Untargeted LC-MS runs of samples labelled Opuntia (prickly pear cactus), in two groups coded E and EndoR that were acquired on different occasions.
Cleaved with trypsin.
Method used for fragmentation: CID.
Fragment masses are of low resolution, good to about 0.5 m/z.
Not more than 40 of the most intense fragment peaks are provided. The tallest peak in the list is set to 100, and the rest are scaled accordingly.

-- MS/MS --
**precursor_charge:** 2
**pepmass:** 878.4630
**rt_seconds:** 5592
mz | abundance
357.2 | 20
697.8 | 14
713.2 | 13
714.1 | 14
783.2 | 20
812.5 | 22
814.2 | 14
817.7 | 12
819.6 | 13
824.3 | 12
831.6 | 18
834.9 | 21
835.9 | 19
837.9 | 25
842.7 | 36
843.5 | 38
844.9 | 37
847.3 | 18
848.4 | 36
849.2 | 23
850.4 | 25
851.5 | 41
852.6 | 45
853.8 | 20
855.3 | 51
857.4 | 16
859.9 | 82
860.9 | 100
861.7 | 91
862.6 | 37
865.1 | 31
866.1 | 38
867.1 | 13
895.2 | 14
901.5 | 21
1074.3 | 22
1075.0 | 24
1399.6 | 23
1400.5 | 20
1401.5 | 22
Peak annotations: 357.2: y3, 713.2: y6, 812.5: y7, 1399.6: b13, 1400.5: b13 isotope
Interpretation: DADMVIEAVVENIPLK
Probability correct: 0.90
Could also be: -
Calculated monoisotopic mass: 1754.9124 Da
Matched intensity: 8%
Bond coverage: 3 of 15
Neutral mass: 1754.911 Da
Order not shown by the fragments: D1-V9, E11-I13, P14-K16